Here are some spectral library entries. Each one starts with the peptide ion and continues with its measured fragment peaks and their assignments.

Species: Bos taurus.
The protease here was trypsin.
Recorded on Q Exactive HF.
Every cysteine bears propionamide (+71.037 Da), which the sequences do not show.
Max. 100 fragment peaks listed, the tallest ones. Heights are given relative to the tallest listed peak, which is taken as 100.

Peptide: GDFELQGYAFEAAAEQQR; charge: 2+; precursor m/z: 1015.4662
[166.1586, 11%]
[235.1180, 22%]
[253.1293, 47%]
[277.1175, 27%] FE internal
[320.1244, 17%] b_3
[403.1591, 17%]
[449.1666, 20%] b_4
[501.0591, 12%]
[702.3682, 17%]
[773.3847, 28%] y_7
[869.5609, 14%]
[902.4421, 27%] y_8
[923.4389, 16%]
[951.4233, 28%]
[961.0736, 14%]
[997.4117, 14%]
[1049.5021, 50%] y_9
[1050.5203, 13%]
[1120.5475, 59%] y_10
[1121.5225, 24%]
[1160.5782, 16%]
[1283.6155, 18%] y_11
[1340.6210, 100%] y_12
[1451.6642, 16%] y_13-17
[1468.6859, 39%] y_13
[1894.4445, 14%]
Assignment confidence: 99%